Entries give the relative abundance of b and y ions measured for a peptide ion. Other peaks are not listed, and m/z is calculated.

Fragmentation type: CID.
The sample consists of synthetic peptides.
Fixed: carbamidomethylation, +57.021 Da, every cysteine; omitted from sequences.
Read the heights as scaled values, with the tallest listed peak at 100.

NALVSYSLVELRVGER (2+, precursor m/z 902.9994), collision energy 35
299.171/34% [b3]
304.162/6% [y2]
361.183/8% [y3]
398.240/9% [b4]
460.251/28% [y4]
485.272/6% [b5]
535.819/8% [y9²⁺]
579.336/11% [y10²⁺]
616.353/9% [y5]
648.335/6% [b6]
660.867/17% [y11²⁺]
673.377/8% [b12²⁺]
704.383/25% [y12²⁺]
722.912/4% [b13²⁺]
729.437/100% [y6]
735.367/8% [b7]
751.422/4% [b14²⁺]
753.917/34% [y13²⁺]
810.459/55% [y14²⁺]
815.944/8% [b15²⁺]
845.978/17% [y15²⁺]
848.451/13% [b8]
858.479/30% [y7]
947.520/11% [b9]
957.548/17% [y8]
1070.632/9% [y9]
1076.562/11% [b10]
1157.664/17% [y10]
1189.646/6% [b11]
1320.727/8% [y11]
1345.747/64% [b12]
1407.759/17% [y12]
1444.816/9% [b13]
1501.837/4% [b14]
1506.828/9% [y13]
1630.880/64% [b15]

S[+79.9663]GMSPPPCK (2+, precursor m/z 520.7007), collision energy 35
225.027/2% [b2]
307.143/1% [y2]
343.171/3% [y6²⁺]
356.068/57% [b3]
404.196/8% [y3]
408.691/1% [y7²⁺]
437.202/1% [y8²⁺]
443.100/55% [b4]
501.249/12% [y4]
540.152/2% [b5]
598.302/100% [y5]
637.205/3% [b6]
685.334/92% [y6]
816.374/1% [y7]
894.289/9% [b8]

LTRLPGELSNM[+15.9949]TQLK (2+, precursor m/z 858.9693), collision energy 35
371.240/60% [b3]
484.324/80% [b4]
729.375/40% [b13²⁺]
750.381/20% [y6]
751.903/60% [y13²⁺]
767.441/100% [b7]
785.917/80% [b14²⁺]
837.413/60% [y7]
880.525/80% [b8]
950.498/60% [y8]
967.557/40% [b9]
1081.600/40% [b10]
1228.635/20% [b11]
1233.614/100% [y11]
1346.698/40% [y12]
1457.742/60% [b13]
1570.826/40% [b14]

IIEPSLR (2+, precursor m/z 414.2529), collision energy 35
175.119/2% [y1]
227.175/35% [b2]
301.169/2% [y5²⁺]
356.218/20% [b3]
357.711/5% [y6²⁺]
472.288/40% [y4]
601.330/100% [y5]
714.414/3% [y6]

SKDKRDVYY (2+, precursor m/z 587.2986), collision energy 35
182.081/5% [y1]
216.134/2% [b2]
230.132/3% [b4²⁺]
331.161/8% [b3]
345.145/9% [y2]
358.174/2% [y5²⁺]
365.696/2% [b6²⁺]
415.230/7% [b7²⁺]
422.222/2% [y6²⁺]
444.213/2% [y3]
459.256/4% [b4]
479.735/19% [y7²⁺]
496.762/100% [b8²⁺]
543.783/12% [y8²⁺]
559.240/20% [y4]
615.357/2% [b5]
715.341/5% [y5]
730.384/5% [b6]
829.453/12% [b7]
843.436/12% [y6]
958.463/10% [y7]
992.516/5% [b8]

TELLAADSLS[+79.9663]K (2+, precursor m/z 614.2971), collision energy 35
231.098/49% [b2]
314.111/8% [y2]
344.182/49% [b3]
386.168/2% [y7²⁺]
427.195/2% [y3]
442.710/7% [y8²⁺]
457.266/35% [b4]
499.252/14% [y9²⁺]
514.227/18% [y4]
528.303/34% [b5]
563.773/4% [y10²⁺]
599.340/31% [b6]
629.254/31% [y5]
700.291/66% [y6]
714.367/13% [b7]
771.328/100% [y7]
801.399/2% [b8]
884.412/51% [y8]
914.483/5% [b9]
997.497/59% [y9]
1081.481/3% [b10]

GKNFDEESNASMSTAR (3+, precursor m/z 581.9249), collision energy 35
175.119/2% [y1]
186.124/3% [b2]
246.156/7% [y2]
283.142/7% [y5²⁺]
326.658/5% [y6²⁺]
347.204/19% [y3]
362.176/3% [y7²⁺]
410.677/8% [b7²⁺]
419.198/5% [y8²⁺]
434.236/93% [y4]
447.235/5% [b4]
454.193/8% [b8²⁺]
462.714/5% [y9²⁺]
511.215/15% [b9²⁺]
527.235/7% [y10²⁺]
546.733/56% [b10²⁺]
562.262/14% [b5]
565.276/78% [y5]
590.249/12% [b11²⁺]
591.756/3% [y11²⁺]
649.270/5% [y12²⁺]
652.308/100% [y6]
655.770/47% [b12²⁺]
691.305/10% [b6]
699.286/17% [b13²⁺]
722.804/3% [y13²⁺]
723.345/22% [y7]
749.809/3% [b14²⁺]
779.826/3% [y14²⁺]
785.328/5% [b15²⁺]
820.347/12% [b7]
837.388/5% [y8]
907.379/12% [b8]
924.420/3% [y9]
1021.422/7% [b9]
1092.459/7% [b10]
1179.491/3% [b11]

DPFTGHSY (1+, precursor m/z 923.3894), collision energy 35
406.172/4% [y3]
463.194/3% [y4]
564.241/11% [y5]
655.283/14% [b6]
711.310/10% [y6]
742.315/19% [b7]
808.362/100% [y7]

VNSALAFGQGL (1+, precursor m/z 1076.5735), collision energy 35
374.203/2% [y4]
485.272/3% [b5]
521.272/48% [y5]
556.309/17% [b6]
592.309/42% [y6]
703.377/49% [b7]
705.393/23% [y7]
760.399/18% [b8]
776.430/7% [y8]
863.462/16% [y9]
888.457/100% [b9]
945.479/47% [b10]
977.505/2% [y10]

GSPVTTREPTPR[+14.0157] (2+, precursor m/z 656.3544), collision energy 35
189.135/3% [y1]
242.114/1% [b3]
286.187/6% [y2]
341.182/1% [b4]
385.219/1% [y6²⁺]
387.235/1% [y3]
435.743/1% [y7²⁺]
442.230/2% [b5]
463.241/1% [b9²⁺]
484.288/99% [y4]
486.267/4% [y8²⁺]
513.764/2% [b10²⁺]
535.801/2% [y9²⁺]
543.277/5% [b6]
562.291/3% [b11²⁺]
584.328/16% [y10²⁺]
613.330/16% [y5]
627.844/16% [y11²⁺]
699.378/11% [b7]
769.432/1% [y6]
828.421/100% [b8]
870.479/1% [y7]
925.474/1% [b9]
971.527/2% [y8]
1026.521/18% [b10]
1123.574/5% [b11]

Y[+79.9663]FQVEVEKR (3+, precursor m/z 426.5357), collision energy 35
175.119/2% [y1]
216.632/1% [y3²⁺]
266.166/3% [y4²⁺]
303.214/3% [y2]
330.687/15% [y5²⁺]
380.222/88% [y6²⁺]
391.105/26% [b2]
444.251/100% [y7²⁺]
517.785/7% [y8²⁺]
519.164/9% [b3]
618.232/3% [b4]

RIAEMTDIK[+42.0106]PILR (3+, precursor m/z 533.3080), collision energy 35
175.119/2% [y1]
201.147/1% [y3²⁺]
249.674/15% [y4²⁺]
288.203/4% [y2]
334.726/18% [y5²⁺]
341.230/1% [b3]
351.684/4% [b6²⁺]
391.268/20% [y6²⁺]
401.287/3% [y3]
409.197/9% [b7²⁺]
448.782/14% [y7²⁺]
465.739/29% [b8²⁺]
470.272/4% [b4]
498.340/100% [y4]
499.306/30% [y8²⁺]
550.792/55% [b9²⁺]
601.313/6% [b5]
629.347/1% [y10²⁺]
655.860/4% [b11²⁺]
664.866/1% [y11²⁺]
668.445/47% [y5]
702.360/8% [b6]
712.403/5% [b12²⁺]
781.529/5% [y6]
817.387/24% [b7]
896.556/3% [y7]
930.471/8% [b8]
1100.577/6% [b9]

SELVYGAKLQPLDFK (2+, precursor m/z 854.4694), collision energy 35
294.181/36% [y2]
330.166/24% [b3]
409.208/12% [y3]
424.729/5% [b8²⁺]
429.234/9% [b4]
494.795/2% [y8²⁺]
522.292/7% [y4]
545.301/2% [b10²⁺]
558.824/4% [y10²⁺]
592.298/9% [b5]
593.827/6% [b11²⁺]
619.345/100% [y5]
640.356/37% [y11²⁺]
649.319/5% [b6]
650.369/4% [b12²⁺]
689.890/34% [y12²⁺]
707.882/4% [b13²⁺]
720.356/19% [b7]
746.432/59% [y13²⁺]
747.404/31% [y6]
781.417/16% [b14²⁺]
810.953/19% [y14²⁺]
860.488/12% [y7]

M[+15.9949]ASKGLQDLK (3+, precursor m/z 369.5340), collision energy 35
147.113/6% [y1]
219.080/6% [b2]
260.197/97% [y2]
306.112/9% [b3]
375.224/9% [y3]
424.203/100% [b8²⁺]
444.761/24% [y8²⁺]
480.280/18% [y9²⁺]
480.745/12% [b9²⁺]
503.282/9% [y4]